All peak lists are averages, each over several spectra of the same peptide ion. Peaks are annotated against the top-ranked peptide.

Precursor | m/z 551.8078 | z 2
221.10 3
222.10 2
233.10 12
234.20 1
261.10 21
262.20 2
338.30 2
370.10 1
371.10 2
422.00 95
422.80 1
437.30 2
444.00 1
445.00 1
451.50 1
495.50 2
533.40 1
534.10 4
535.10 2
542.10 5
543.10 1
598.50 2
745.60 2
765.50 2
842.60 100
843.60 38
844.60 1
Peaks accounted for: 338.30 is y2, 598.50 is y4, 842.60 is y6, 422.00 is y6++, 261.10 is b2, 765.50 is b6, 233.10 is a2, 843.60 is y6 iso1
Interpretation: IFPFFIYR
Assignment confidence: firm, 99%
Calculated monoisotopic mass: 1101.6011 Da
Explained intensity: 88%
Protein match: Submandibular gland secretory Glx-rich protein CB (Grpcb, P08462)
Position in protein: 221-228
Species: Rattus norvegicus

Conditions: The sample was taken from Rattus norvegicus. Precursor fragmentation: CID. The fragment scans are low resolution (about ±0.5 m/z).